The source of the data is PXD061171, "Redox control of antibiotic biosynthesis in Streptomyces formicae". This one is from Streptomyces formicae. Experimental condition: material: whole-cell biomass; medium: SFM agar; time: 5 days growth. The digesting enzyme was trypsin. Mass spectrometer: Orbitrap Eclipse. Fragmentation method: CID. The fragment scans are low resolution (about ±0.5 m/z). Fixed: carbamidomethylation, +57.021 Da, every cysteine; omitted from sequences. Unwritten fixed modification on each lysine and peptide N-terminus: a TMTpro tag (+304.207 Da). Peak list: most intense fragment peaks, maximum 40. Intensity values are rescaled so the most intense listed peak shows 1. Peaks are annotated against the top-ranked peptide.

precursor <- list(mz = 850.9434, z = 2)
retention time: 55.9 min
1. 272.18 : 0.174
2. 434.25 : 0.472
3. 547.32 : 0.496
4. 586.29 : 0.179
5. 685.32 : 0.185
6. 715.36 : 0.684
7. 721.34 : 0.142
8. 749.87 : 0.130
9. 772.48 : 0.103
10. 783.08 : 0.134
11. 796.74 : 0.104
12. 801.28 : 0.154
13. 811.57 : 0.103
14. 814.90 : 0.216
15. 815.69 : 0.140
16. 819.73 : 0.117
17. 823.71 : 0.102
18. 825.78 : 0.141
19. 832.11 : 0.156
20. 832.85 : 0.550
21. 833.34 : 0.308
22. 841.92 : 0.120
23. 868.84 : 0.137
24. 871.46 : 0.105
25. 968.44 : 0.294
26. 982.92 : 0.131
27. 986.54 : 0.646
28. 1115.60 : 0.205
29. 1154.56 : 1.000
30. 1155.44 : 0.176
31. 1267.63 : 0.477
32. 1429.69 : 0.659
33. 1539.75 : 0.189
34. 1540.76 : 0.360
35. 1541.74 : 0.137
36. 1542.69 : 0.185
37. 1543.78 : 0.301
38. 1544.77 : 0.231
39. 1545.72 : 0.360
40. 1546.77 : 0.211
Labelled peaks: 272.18 y_2 +PR, 586.29 y_5 +QGE, 715.36 y_6 +E, 1154.56 y_10, 1267.63 y_11 +L, 434.25 b_1 +E, 547.32 b_2 +L, 772.48 b_4 +PQ, 871.46 b_5 +V, 986.54 b_6 +D, 1115.60 b_7 +E, 1429.69 b_10 +QGE, 968.44 b_6-H2O, 841.92 prec-H2O++, 1155.44 y_10 13C
ID: ELPQVDEQGEPR (confidence 0.99)
Mods: only the fixed ones
Chemical formula: C66[13C]7H118N18[15N]2O26
Calculated mass: 1699.8702 Da
Precursor error: +1.2 ppm
Share of listed intensity explained: 54%
Bonds covered: 7 of 11
Protein match: Thymidylate kinase (tmk, A0A291QD58)
Location: 1020-1031
Order not fixed by the main ion series: P3-Q4, Q8-E10, P11-R12